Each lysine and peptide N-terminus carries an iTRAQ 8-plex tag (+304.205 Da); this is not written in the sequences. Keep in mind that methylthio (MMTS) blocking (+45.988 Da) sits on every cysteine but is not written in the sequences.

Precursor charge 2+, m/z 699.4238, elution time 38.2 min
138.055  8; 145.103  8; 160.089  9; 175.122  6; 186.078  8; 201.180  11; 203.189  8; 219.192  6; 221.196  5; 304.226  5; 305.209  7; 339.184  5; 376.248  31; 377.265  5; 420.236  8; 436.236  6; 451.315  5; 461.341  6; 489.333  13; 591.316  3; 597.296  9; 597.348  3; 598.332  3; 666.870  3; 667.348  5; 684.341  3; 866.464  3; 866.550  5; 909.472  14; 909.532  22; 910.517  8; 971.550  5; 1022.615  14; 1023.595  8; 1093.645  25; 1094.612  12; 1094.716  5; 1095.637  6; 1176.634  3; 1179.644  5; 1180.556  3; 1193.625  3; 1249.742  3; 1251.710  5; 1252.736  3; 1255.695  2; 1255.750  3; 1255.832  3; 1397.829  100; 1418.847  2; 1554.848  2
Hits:
- ALPITQPTPR: high
Modifications: only the fixed ones
Theoretical neutral mass: 1396.8345 Da
Protein: Specifically androgen-regulated gene protein (SARG, Q9BW04)
Location: 85-94
Species: Homo sapiens
Neutral mass: 1396.833 Da
Residues the ladder does not order: P3-T5, Q6-P9
Assignments: [(175.122, "y1"), (376.248, "b1"), (461.341, "a2"), (489.333, "b2"), (598.332, "y5"), (909.532, "y8"), (1022.615, "y9")]

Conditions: This sample is of Homo sapiens origin. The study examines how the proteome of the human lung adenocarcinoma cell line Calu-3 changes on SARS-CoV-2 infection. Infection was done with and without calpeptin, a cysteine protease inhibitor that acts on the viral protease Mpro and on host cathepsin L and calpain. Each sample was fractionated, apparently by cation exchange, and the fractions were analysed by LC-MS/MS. Recorded for this sample: strain: Calu-3; material: cells. The digesting enzyme was trypsin. Spectrometer: TripleTOF 5600.